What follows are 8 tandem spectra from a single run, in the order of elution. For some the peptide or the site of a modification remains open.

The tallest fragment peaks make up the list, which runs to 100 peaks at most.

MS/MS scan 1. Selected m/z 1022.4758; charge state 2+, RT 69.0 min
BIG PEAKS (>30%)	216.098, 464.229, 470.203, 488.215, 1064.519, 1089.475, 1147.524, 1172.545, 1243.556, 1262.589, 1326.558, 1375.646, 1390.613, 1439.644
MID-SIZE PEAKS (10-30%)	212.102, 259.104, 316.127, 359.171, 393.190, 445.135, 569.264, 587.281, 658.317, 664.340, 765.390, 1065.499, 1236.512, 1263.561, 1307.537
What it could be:
* EFGATVIDM[Oxidation]GGGQTTVASMR 90%
Theoretical neutral mass: 2042.9401 Da
Precursor mass error: -1.5 ppm
Protein match: Cell division protein FtsA (ftsA, A0AAX1JZP4)
Neutral mass: 2042.937 Da
Annotation: {"y11": 1064.52, "y14": 1439.64, "b5-H2O": 488.22, "y13": 1326.56, "y4": 464.23, "b6-H2O": 587.28, "y3": 393.19, "y7": 765.39, "y6": 664.34, "b3-H2O": 316.13, "b2-H2O": 259.10}

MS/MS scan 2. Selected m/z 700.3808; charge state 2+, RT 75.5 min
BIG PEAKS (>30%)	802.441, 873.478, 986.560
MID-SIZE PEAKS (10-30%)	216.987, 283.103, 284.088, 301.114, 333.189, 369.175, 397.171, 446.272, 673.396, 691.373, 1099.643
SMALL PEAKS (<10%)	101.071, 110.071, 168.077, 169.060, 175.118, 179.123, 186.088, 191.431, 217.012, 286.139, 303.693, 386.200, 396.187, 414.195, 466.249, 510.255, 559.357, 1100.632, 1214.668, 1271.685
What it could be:
* QGDLLAENLIASR 99%
Theoretical neutral mass: 1398.7467 Da
Precursor mass error: +0.3 ppm
Protein match: Endonuclease MutS2 (mutS2, Q8DSD1)
Neutral mass: 1398.747 Da
Annotation: {"y8": 873.48, "y9": 986.56, "y7": 802.44, "y6": 673.40, "b3": 301.11, "b3-H2O": 283.10, "b4-NH3": 397.17, "y3": 333.19, "precursor-H2O++": 691.37, "b3-NH3": 284.09, "y4": 446.27, "y10": 1099.64, "y1": 175.12, "y12": 1271.69, "b5-NH3": 510.26, "y11": 1214.67, "b2": 186.09, "b4-H2O": 396.19, "y5": 559.36, "int. GDL": 286.14, "a1": 101.07, "a4": 386.20, "b2-H2O": 168.08, "b4": 414.20, "b2-NH3": 169.06}

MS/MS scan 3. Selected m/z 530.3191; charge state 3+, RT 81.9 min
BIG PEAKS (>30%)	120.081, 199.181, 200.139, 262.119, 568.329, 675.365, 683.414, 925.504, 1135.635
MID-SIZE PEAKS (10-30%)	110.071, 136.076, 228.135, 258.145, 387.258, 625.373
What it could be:
* LLNLPLHISQALEK 60%
Neutral mass: 1587.935 Da
Annotation: {"a2": 199.18, "int. LN-CO": 200.14, "y10": 1135.64, "y8": 925.50, "y6": 675.37, "y10++": 568.33, "int. LN": 228.14, "immonium H": 110.07, "y2-H2O": 258.15}

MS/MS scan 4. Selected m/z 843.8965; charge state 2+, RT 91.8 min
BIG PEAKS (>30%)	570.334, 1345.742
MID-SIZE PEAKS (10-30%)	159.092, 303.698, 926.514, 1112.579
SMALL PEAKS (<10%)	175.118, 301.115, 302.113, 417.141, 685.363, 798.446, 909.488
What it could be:
* ASDWDWQIDPQGLR 90%
Theoretical neutral mass: 1685.7798 Da
Precursor mass error: -0.8 ppm
Protein match: 6-phospho-beta-glucosidase (IGS65_000735, A0AAX1K2V6)
Neutral mass: 1685.778 Da
Annotation: {"y5": 570.33, "y8": 926.51, "immonium W": 159.09, "y9": 1112.58, "y6": 685.36, "y8-NH3": 909.49, "y7": 798.45, "y1": 175.12, "int. DWD": 417.14, "int. DW": 302.11}

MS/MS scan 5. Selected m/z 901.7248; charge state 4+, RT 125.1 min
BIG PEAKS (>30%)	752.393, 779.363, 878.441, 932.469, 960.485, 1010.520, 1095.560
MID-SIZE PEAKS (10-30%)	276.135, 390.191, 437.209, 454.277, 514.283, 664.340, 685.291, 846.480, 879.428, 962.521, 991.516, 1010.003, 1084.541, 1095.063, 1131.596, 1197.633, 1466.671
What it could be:
* LETAVVENDLIFAGLVGMIDPERPEAAEAVHVAK 60%
Neutral mass: 3602.870 Da
Annotation: {"y18++": 960.49, "y14++": 752.39, "y21++ isotope": 1095.56, "y21++": 1095.06, "b10": 1084.54, "y19++": 1010.00, "b5": 514.28, "b11": 1197.63, "y4": 454.28, "int. EAVH": 437.21}

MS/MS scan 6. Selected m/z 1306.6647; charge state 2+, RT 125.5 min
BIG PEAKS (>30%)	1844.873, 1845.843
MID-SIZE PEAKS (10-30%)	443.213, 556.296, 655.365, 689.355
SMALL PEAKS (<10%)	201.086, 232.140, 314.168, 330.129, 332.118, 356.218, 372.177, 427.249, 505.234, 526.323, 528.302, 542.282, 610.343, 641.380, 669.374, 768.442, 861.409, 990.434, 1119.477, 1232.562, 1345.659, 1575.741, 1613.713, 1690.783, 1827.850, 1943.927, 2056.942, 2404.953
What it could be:
* ILAEELVPGDVMLIEEGDAISADGR 99%
Theoretical neutral mass: 2611.3051 Da
Precursor mass error: +3.7 ppm
Protein match: Cation-transporting P-type ATPase (IGS65_000915, A0AAX1K2Q8)
Neutral mass: 2611.315 Da
Annotation: {"y18": 1844.87, "b5": 556.30, "int. LAEE": 443.21, "y7": 689.36, "y2": 232.14, "b6": 669.37, "y15": 1575.74, "y19": 1943.93, "int. AEE": 330.13, "y11": 1119.48, "y10": 990.43, "y12": 1232.56, "a6": 641.38, "y18-NH3": 1827.85, "b7": 768.44, "int. LAE": 314.17, "a5": 528.30, "int. EEL": 372.18, "b4": 427.25, "y13": 1345.66, "int. AE": 201.09, "y16": 1690.78, "y5": 505.23, "y9": 861.41, "int. LIE": 356.22}

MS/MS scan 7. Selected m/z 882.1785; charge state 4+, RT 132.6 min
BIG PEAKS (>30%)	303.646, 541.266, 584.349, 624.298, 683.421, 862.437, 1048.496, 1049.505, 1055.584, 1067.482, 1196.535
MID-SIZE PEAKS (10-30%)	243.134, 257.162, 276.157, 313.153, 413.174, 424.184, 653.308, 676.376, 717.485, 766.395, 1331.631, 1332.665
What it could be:
* AGGVAEFQVTELEMIPQSEVTLEGEDLETFEK 60%
Neutral mass: 3524.685 Da
Annotation: {"y9": 1067.48, "y10": 1196.54, "b13": 1331.63, "y6": 766.40, "y5": 653.31, "y2": 276.16}

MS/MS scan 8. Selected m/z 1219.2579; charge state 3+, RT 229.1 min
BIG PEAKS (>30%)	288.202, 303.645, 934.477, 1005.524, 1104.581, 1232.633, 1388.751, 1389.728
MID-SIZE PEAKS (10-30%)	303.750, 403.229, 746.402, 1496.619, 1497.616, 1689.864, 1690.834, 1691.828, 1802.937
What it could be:
* NVDEEFFEDLEEMLILSDVGVQVASTLTEDLR 90%
Theoretical neutral mass: 3654.7499 Da
Precursor mass error: +0.6 ppm
Protein match: Signal recognition particle receptor FtsY (ftsY, Q8CWX8)
Neutral mass: 3654.752 Da
Annotation: {"y2": 288.20, "y13": 1388.75, "y9": 1005.52, "y8": 934.48, "y11": 1232.63, "y10": 1104.58, "y16": 1689.86, "y3": 403.23, "b12 isotope": 1497.62, "y6": 746.40, "b12": 1496.62, "y17": 1802.94}

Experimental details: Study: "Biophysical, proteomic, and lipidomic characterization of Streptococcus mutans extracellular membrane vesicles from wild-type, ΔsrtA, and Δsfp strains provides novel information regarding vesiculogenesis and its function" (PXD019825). In terms of species, the sample is from Streptococcus mutans serotype C. Streptococcus mutans wild type and deletion mutants of sortase A and the 4'-phosphopantetheinyl transferase Sfp were compared. These runs are the proteomes of cytoplasmic membrane preparations from each strain. The design tests how the gene deletions change the membrane proteome. The proteins underwent trypsin digestion. The experiment used Q Exactive HF as its mass spectrometer.